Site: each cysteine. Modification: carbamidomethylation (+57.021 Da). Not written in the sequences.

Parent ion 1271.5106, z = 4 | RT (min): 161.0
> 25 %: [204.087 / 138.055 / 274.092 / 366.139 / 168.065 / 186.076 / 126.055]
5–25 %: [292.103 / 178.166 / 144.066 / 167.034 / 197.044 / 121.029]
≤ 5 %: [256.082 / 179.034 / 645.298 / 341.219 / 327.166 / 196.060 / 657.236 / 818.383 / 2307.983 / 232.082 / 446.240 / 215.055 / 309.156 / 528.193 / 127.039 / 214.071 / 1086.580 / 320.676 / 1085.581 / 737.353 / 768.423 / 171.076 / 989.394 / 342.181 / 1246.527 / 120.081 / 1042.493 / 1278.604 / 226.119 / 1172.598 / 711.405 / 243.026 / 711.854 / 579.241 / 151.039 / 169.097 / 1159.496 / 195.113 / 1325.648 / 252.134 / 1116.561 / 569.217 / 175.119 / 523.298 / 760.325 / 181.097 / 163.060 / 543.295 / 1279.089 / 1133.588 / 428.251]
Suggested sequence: none found
Observed mass: 5082.013 Da

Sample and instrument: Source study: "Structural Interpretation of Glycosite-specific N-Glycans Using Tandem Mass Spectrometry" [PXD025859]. Conditions of this sample: organism: Mus musculus; material: brain; treatment: untreated; extract: C18 desalting, MAX then HILIC glycopeptide enrichment. The protease here was trypsin. Fragmentation: HCD; instrument: Orbitrap Fusion Lumos.